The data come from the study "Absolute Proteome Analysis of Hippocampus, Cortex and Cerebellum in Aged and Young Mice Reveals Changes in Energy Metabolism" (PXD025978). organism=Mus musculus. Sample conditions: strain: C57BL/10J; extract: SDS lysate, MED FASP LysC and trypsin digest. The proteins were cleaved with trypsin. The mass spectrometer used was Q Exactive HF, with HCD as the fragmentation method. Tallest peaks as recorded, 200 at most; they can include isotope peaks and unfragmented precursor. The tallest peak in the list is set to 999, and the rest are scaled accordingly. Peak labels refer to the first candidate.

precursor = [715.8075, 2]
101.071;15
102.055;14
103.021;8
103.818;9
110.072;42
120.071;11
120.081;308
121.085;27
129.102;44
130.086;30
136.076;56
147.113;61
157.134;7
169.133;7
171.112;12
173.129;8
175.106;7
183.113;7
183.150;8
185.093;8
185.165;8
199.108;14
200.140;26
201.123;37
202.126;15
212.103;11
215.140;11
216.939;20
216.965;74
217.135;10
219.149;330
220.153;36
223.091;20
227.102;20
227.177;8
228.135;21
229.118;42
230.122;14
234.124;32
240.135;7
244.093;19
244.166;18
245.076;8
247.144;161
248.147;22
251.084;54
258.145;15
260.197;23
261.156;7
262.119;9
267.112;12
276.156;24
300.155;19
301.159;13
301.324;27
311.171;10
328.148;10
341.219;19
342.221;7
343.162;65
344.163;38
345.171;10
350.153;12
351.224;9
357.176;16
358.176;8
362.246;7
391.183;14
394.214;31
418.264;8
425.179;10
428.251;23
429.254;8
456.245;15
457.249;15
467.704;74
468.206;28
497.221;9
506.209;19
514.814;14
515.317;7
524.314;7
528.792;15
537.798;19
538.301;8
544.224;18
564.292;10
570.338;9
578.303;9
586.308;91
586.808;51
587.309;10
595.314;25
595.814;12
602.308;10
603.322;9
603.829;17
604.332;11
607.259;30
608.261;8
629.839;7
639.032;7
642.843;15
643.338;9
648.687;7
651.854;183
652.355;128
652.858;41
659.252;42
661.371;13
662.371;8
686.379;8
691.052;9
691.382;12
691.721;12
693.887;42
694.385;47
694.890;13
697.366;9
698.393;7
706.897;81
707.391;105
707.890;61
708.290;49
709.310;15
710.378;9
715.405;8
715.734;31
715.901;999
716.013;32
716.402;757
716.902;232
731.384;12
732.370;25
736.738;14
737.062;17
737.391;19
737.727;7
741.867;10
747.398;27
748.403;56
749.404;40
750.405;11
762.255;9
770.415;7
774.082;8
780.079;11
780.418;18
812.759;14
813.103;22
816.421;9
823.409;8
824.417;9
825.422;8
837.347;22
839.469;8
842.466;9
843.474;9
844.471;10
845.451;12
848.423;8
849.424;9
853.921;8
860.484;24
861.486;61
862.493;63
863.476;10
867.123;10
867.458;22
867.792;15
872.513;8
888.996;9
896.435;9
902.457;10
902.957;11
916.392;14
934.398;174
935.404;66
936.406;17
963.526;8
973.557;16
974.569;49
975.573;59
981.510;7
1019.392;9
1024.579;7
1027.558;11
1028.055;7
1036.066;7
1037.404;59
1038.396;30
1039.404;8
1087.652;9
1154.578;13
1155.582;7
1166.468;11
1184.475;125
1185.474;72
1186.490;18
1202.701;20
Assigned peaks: 147.113 y1, 276.156 y2, 391.183 y3, 506.209 y4, 607.259 y5, 837.347 y7, 934.398 y8, 467.704 y8^2, 1037.404 y9, 1184.475 y10, 247.144 b2, 394.214 b3, 497.221 b4, 129.102 y1-H2O, 130.086 y1-NH3, 258.145 y2-H2O, 916.392 y8-H2O, 1019.392 y9-H2O, 1166.468 y10-H2O, 219.149 a2, 328.148 internal PET, 350.153 internal VFC, 544.224 internal PETTD, 659.252 internal PETTDD, 102.055 immonium E, 120.081 immonium F, 121.085 immonium F iso1, 220.153 a2 iso1, 248.147 b2 iso1, 468.206 y8^2 iso1, 608.261 y5 iso1, 935.404 y8 iso1, 936.406 y8 iso2, 1185.474 y10 iso1
Proposed peptide: FVFCPETTDDEK
Assignment confidence: near certain, 99%
Modifications: none; Chemical formula: C63H91N13O23S; Calculated monoisotopic mass: 1429.6071 Da; Error: -4.7 ppm; Explained intensity: 27%; Cleavages seen: 9 of 11; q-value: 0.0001; Protein match: Rab5 GDP/GTP exchange factor (Rabgef1, Q9JM13); Residues: 222-233
Apparently also in the isolation window: VENLLLSNQGTIK, 2+, precursor 714.91. Ions: 229.118 b2, 260.197 y2, 343.162 b3, 418.264 y4, 456.245 b4, 747.398 y7, 860.484 y8